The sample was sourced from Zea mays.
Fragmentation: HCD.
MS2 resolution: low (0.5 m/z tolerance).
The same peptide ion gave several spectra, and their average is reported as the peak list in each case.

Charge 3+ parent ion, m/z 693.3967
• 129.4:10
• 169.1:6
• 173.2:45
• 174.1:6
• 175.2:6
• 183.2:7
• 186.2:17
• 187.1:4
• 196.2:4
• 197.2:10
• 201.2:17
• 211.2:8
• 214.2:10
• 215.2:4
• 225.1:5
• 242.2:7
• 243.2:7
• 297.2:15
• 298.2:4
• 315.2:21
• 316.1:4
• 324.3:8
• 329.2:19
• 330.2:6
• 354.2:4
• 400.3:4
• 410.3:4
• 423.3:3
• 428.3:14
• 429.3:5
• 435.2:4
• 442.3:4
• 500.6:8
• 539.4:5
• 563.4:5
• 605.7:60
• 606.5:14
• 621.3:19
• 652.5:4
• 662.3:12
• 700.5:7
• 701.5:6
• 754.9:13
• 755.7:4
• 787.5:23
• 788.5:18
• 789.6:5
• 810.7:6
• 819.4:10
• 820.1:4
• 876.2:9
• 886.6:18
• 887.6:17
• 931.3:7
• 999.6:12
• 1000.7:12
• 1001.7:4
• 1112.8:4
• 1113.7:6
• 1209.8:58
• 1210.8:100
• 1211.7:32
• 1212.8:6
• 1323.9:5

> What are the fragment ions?
  563.4 y4
  700.5 y5 +H
  787.5 y6 +S
  886.6 y7 +V
  999.6 y8 +L
  500.6 y8²⁺
  1112.8 y9 +L
  1209.8 y10 +P
  605.7 y10²⁺
  662.3 y11²⁺ +I
  754.9 y13²⁺ +GQ
  819.4 y14²⁺ +E
  201.2 b2 +SL
  329.2 b3 +Q
  442.3 b4 +I
  183.2 b2-H2O
  173.2 a2

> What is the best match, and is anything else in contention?
SLQIEGQIPLLVSHQFLR [firm]

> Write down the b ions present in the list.
b2, b3 and b4.

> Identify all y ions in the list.
y4, y5, y6, y7, y8, y9, y10, y11, y13 and y14.